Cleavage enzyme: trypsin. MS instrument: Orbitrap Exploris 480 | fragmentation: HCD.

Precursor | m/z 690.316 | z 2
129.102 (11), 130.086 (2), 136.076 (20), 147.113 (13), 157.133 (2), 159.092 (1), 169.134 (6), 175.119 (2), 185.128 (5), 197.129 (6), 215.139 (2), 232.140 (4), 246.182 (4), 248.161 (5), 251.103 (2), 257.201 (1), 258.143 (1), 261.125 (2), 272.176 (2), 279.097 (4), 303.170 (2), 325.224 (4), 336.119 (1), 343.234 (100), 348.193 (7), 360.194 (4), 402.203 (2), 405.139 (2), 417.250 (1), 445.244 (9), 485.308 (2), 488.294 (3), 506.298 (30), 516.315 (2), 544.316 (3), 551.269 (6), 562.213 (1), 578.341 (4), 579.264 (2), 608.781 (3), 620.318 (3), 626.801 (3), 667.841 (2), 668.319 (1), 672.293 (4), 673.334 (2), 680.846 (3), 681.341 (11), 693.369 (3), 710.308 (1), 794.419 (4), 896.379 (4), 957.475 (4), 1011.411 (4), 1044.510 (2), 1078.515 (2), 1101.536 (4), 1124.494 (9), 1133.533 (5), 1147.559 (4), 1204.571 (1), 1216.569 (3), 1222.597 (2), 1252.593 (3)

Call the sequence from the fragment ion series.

The precursor is at m/z 690.316, its charge is 2+, and its neutral mass is 1378.617 Da.

y ions: C-terminus first, starting mass water plus a proton (19.018):
y1 147.113: +128.095 = K
y? 578.341: +431.228 = an unresolved gap
y? 693.369: +115.028 = D
y? 794.419: +101.050 = T
y? 957.475: +163.056 = Y
y? 1044.510: +87.035 = S
y? 1101.536: +57.026 = G
y? 1216.569: +115.033 = D
Remaining mass between the last y ion and MH+: 163.06 = Y

From a start of one proton (1.007), the b ions read from the N-terminal end:
b2 279.097: +278.090 = maybe D + Y, or F + M, or M + M(+15.99); order not shown
b3 336.119: +57.022 = G

Result: YDGSYTD{431.228}K, incomplete where a mass is shown.

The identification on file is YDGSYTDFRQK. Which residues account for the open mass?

The gap of 431.228 is FRQ, calculated 431.228.
Calculated mass 1378.615 Da; observed 1378.617 Da.

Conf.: almost certain, 99%
Assigned peaks: 136.076 (imm(Y)); 147.113 (y1); 129.102 (y1-18); 551.269 (y9(2+)); 794.419 (y6); 1101.536 (y9); 578.341 (y4); 957.475 (y7); 279.097 (b2); 693.369 (y5); 608.781 (y10(2+)); 1216.569 (y10); 251.103 (a2); 130.086 (y1-17); 1044.510 (y8); 405.139 (b4-18); 336.119 (b3); 258.143 (y2-17)